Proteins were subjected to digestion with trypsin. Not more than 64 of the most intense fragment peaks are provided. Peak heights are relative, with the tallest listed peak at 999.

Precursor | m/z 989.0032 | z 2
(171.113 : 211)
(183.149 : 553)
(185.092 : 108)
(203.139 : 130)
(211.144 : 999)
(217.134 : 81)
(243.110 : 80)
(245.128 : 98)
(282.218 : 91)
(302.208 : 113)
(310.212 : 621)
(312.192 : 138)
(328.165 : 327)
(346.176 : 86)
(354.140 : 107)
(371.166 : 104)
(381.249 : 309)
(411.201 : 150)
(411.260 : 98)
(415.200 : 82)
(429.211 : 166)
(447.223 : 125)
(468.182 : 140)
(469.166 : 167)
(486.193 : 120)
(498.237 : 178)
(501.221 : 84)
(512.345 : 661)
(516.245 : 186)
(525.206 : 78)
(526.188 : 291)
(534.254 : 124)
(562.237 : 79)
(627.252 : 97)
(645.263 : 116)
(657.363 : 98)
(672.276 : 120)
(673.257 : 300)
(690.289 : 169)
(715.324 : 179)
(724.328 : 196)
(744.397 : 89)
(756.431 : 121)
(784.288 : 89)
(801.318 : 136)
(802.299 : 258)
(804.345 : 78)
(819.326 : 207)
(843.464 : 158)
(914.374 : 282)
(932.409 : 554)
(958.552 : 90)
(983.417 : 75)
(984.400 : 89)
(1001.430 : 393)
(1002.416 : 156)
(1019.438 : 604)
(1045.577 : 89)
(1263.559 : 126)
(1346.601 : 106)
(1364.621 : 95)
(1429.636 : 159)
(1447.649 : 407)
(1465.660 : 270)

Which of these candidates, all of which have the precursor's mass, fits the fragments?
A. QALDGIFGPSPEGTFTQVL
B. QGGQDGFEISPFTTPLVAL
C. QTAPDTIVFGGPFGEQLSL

Result: B, QGGQDGFEISPFTTPLVAL.

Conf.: 0.99
Annotation:
203.14: y2
302.21: y3
512.35: y5
958.55: y9
1045.58: y10
243.11: b3
371.17: b4
486.19: b5
690.29: b7
819.33: b8
932.41: b9
1019.44: b10
1263.56: b12
1364.62: b13
1465.66: b14
354.14: b4-NH3
468.18: b5-H2O
469.17: b5-NH3
525.21: b6-H2O
526.19: b6-NH3
672.28: b7-H2O
673.26: b7-NH3
801.32: b8-H2O
802.30: b8-NH3
1001.43: b10-H2O
1002.42: b10-NH3
1346.60: b13-H2O
1447.65: b14-H2O
171.11: int VA
183.15: int PL-CO
185.09: int SP
211.14: int PL
217.13: int PF-CO
245.13: int PF
310.21: int PLV
312.19: int TPL
328.17: int PFT-H2O
346.18: int PFT
381.25: int PLVA
411.26: int TPLV
447.22: int GFEI
657.36: int PFTTPL